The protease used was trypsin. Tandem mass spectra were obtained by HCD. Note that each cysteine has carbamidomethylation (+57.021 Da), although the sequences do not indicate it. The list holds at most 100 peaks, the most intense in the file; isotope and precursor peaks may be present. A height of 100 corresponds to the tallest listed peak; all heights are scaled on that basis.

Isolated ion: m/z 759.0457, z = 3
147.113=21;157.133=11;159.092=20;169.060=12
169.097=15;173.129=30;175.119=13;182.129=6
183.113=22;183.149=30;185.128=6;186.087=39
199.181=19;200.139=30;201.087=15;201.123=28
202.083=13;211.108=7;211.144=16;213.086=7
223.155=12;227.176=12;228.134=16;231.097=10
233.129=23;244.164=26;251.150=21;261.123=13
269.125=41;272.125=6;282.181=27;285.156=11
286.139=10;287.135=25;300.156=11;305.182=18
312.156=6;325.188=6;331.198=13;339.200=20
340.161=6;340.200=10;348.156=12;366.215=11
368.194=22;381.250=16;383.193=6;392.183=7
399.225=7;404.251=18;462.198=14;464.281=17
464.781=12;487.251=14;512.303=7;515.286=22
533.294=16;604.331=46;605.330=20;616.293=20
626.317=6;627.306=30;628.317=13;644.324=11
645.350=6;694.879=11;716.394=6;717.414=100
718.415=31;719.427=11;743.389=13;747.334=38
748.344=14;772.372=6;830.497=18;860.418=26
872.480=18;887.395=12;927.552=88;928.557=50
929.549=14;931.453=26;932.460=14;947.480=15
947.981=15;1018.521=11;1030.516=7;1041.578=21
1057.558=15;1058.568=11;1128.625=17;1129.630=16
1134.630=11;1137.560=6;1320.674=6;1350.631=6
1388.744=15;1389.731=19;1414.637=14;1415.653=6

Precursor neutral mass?
With 1.00728 as the proton mass, (m/z − 1.00728) × 3 = 2274.115 Da.

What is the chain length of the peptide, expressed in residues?
A total of 21 residues.

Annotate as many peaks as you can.
y7 = 717.414, y9 = 927.552, y9 isotope = 928.557, y6 = 604.331, b3-H2O = 269.125, b2 = 186.087, y7 isotope = 718.415, int(PI-CO) = 183.149, y2-H2O = 200.139, y2-NH3 = 201.123, b3 = 287.135, int(PY-CO) = 233.129, y5-H2O = 515.286, b4-H2O = 368.194, y1 = 147.113, y6 isotope = 605.330, W immonium = 159.092, int(II-CO) = 199.181, y8 = 830.497, y4 = 404.251, y3 = 305.182, y11 = 1128.625, y9 2+ = 464.281, int(PI) = 211.144, y11 isotope = 1129.630, y5 = 533.294, int(AE) = 201.087, y13 = 1388.744, int(PYSN) = 462.198, y14-H2O 2+ = 743.389, int(SN) = 202.083, int(PY) = 261.123, int(PYS) = 348.156, y9 2+ isotope = 464.781, b2-NH3 = 169.060, int(II) = 227.176, b8 = 887.395, int(VAE) = 300.156, int(IA-CO) = 157.133, y13 2+ = 694.879, int(DP) = 213.086, int(IA) = 185.128, int(NPI) = 325.188

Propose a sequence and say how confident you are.
GQTVAEWDPYSNPIIAEVSAK (prob. 99%)

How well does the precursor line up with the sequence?
The calculated value is m/z 759.0462, and the resulting error is -0.7 ppm.

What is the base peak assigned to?
m/z 717.414: y7, the last 7 residues (IAEVSAK), charge 1+.

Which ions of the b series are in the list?
b2, b3 and b8.

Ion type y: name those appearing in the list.
y1, y3, y4, y5, y6, y7, y8, y9, y11 and y13.